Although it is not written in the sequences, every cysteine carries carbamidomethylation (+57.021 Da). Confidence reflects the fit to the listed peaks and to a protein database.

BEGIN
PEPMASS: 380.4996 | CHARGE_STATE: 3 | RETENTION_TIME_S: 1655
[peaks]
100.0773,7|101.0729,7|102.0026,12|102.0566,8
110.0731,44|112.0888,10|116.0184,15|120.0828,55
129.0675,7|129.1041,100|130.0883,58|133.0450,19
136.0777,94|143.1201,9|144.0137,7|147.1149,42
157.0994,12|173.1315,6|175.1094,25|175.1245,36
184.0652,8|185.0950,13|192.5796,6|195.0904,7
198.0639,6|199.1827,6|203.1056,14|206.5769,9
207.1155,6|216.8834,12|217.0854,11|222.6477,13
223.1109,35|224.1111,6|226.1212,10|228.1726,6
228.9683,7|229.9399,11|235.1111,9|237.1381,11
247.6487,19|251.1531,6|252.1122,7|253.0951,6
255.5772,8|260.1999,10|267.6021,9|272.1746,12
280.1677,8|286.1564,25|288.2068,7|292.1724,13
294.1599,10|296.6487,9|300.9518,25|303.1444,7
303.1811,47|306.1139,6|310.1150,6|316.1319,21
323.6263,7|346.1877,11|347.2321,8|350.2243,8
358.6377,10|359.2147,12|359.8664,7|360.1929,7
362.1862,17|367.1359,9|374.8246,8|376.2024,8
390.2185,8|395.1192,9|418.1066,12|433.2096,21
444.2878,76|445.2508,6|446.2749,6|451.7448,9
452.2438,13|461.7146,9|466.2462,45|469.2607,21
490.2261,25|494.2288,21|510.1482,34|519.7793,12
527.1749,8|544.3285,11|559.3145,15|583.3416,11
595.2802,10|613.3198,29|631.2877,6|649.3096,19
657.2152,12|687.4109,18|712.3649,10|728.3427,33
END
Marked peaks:
y2 +QR	303.1811
y3 +Y	466.2462
y4 +F	613.3198
y5 +D	728.3427
y6²⁺ +H	433.2096
y7²⁺ +G	461.7146
y8²⁺ +G	490.2261
b4²⁺	206.5769
b5 +D	527.1749
y2-NH3	286.1564
a1	133.0450
p-NH3³⁺	374.8246
GGH internal	252.1122
immonium Q	101.0729
immonium H	110.0731
immonium R-NH3	112.0888
immonium F	120.0828
immonium Y	136.0777
Peptide: CGGHDFYQR (high, 99%)
PTMs: only the fixed ones | Precursor error: +13.6 ppm | Matched intensity: 30% | Bond coverage: 7 of 8 | Observed mass: 1138.477 Da | Residues the ladder does not order: Q8-R9
Another precursor seems to contribute: TTSYKDPSLK (3+, m/z 380.54): y1 147.1149, b2 203.1056, y2 260.1999, y3 347.2321, y4 444.2878, y5 559.3145, y6 687.4109

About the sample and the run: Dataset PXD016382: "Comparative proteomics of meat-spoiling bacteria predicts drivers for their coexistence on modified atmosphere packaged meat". Recorded for this sample: material: bacterial cells; medium: meat simulation medium; time: exponential growth phase. The protease here was trypsin. The instrument in this experiment was Q Exactive HF-X; ions were fragmented by HCD.